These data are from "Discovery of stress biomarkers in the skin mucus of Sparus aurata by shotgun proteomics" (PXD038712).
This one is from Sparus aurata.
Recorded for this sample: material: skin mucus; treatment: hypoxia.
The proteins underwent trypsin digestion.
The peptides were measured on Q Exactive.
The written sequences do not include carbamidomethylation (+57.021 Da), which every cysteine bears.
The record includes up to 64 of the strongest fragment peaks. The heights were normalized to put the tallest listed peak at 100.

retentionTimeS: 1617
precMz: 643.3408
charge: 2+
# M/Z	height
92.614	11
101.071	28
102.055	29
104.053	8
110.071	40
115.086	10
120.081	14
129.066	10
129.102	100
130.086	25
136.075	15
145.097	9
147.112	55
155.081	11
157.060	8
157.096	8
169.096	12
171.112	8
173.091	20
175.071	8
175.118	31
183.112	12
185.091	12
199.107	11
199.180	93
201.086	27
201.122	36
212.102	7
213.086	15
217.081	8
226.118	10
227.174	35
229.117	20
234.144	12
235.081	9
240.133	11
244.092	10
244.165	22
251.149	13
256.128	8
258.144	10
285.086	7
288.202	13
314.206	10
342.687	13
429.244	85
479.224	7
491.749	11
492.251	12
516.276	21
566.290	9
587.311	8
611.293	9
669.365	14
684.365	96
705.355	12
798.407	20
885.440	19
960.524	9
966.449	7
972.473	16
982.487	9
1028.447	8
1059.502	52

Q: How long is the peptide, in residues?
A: A total of 14 residues.

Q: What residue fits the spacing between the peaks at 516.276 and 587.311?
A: The separation is 71.035, consistent with alanine (A) at residue mass 71.037.

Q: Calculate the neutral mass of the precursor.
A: 1284.667 Da. Working: subtract the proton mass 1.00728 from the m/z, then multiply by 2.

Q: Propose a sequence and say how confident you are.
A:
* LLSSSNPASPGGAK - 99%

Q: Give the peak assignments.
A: 147.112 = y1, 429.244 = y5, 516.276 = y6, 587.311 = y7, 684.365 = y8, 342.687 = y8(2+), 798.407 = y9, 885.440 = y10, 972.473 = y11, 1059.502 = y12, 227.174 = b2, 314.206 = b3, 129.102 = y1-H2O, 130.086 = y1-NH3, 201.122 = y2-NH3, 258.144 = y3-NH3, 199.180 = a2, 101.071 = int(GA-CO), 129.066 = int(GA), 155.081 = int(PG), 157.060 = int(SS-H2O), 157.096 = int(SP-CO), 169.096 = int(PA), 175.071 = int(SS), 185.091 = int(SP), 212.102 = int(NP), 256.128 = int(PAS)

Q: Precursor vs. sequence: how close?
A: The error is -0.3 ppm, given a calculated m/z of 643.3410.

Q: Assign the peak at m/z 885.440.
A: m/z 885.440 is identified as y10, representing the last 10 residues (SNPASPGGAK), charge 1+.

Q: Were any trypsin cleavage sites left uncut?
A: No site was missed.

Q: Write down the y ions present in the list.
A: y1, y5, y6, y7, y8, y9, y10, y11 and y12.